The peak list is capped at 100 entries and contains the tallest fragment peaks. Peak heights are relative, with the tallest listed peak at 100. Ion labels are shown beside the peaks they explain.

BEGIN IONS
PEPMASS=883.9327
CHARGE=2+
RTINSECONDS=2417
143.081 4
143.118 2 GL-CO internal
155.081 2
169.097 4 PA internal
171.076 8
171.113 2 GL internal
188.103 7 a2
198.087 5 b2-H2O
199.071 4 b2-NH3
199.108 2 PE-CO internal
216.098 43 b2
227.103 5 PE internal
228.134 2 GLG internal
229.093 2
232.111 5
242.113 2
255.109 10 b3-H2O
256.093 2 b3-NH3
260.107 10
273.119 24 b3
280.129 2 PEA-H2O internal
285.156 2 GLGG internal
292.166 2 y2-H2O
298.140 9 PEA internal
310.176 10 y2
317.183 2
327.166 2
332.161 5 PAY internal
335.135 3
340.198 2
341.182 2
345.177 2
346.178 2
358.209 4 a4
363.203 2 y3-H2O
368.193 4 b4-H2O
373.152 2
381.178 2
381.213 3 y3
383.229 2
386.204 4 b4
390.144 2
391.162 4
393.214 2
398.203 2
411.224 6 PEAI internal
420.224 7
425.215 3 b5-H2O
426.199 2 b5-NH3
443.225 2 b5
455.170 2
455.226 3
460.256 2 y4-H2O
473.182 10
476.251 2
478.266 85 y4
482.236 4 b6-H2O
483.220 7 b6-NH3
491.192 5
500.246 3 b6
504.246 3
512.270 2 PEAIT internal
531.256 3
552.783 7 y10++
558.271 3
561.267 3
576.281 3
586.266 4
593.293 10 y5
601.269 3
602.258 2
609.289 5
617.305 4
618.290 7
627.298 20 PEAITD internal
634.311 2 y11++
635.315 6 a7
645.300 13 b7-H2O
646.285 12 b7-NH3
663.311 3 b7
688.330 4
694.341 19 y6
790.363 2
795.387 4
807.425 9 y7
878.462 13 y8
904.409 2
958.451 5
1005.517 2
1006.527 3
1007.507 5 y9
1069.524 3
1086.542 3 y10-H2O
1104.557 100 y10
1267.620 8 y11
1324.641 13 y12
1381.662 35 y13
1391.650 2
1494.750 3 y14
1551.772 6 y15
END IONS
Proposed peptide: NTGLGGYPEAITDPAYK
Est. probability: 99%
Elemental formula: C79H119N19O27
Calculated monoisotopic mass: 1765.8523 Da
Bonds covered: 14 of 16
Termini: one end was not made by the enzyme
Stretches of unproven order: N1-T2, Y16-K17

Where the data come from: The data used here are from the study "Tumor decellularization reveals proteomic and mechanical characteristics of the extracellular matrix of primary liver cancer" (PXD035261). The sample was taken from Homo sapiens. Protease used: trypsin. Mass spectrometer: Orbitrap Fusion Lumos. Fragmentation method: HCD.